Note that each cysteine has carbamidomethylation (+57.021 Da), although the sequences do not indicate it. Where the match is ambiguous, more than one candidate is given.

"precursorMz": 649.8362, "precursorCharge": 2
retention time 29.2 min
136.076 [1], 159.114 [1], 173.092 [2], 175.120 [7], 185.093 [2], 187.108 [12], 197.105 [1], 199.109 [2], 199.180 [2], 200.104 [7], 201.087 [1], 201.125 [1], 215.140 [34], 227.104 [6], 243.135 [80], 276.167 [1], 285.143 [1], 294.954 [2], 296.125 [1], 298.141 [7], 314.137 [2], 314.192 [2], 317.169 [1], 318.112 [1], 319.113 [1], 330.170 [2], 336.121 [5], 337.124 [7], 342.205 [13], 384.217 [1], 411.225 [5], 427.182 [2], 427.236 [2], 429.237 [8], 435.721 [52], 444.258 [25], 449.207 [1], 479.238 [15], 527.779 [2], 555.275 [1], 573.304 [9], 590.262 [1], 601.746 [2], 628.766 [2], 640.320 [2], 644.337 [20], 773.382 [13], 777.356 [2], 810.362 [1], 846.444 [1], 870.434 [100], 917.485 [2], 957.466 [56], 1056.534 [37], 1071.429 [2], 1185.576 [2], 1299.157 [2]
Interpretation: LEVSPEAQ[Deamidated]PTAR
Estimated confidence: 99%
Molecular formula: C55H91N15O21 | Monoisotopic mass: 1297.6514 Da | Precursor error: +5.0 ppm | Bonds covered: 9 of 11 | From protein: Rab11 family-interacting protein 1 (RAB11FIP1, Q6WKZ4) | Precursor neutral mass: 1297.658 Da | Order not shown by the fragments: P9-A11
Fragment annotation: 175.120 = y1 +R | 444.258 = y4 +PTA | 573.304 = y5 +Q[Deamidated] | 644.337 = y6 +A | 773.382 = y7 +E | 870.434 = y8 +P | 435.721 = y8 2+ | 957.466 = y9 +S | 479.238 = y9 2+ | 1056.534 = y10 +V | 1185.576 = y11 +E | 243.135 = b2 +LE | 342.205 = b3 +V | 429.237 = b4 +S | 427.236 = y4-NH3 | 411.225 = b4-H2O | 215.140 = a2 | 159.114 = internal-VS-CO | 173.092 = internal-TA | 185.093 = internal-SP | 187.108 = internal-VS | 199.109 = internal-PT | 201.087 = internal-EA | 227.104 = internal-PE | 296.125 = internal-SPE-H2O | 298.141 = internal-PEA | 314.137 = internal-SPE | 427.182 = internal-PEAQ[Deamidated]

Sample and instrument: The sample material stems from Homo sapiens. The proteins underwent trypsin digestion. Fragmentation: HCD.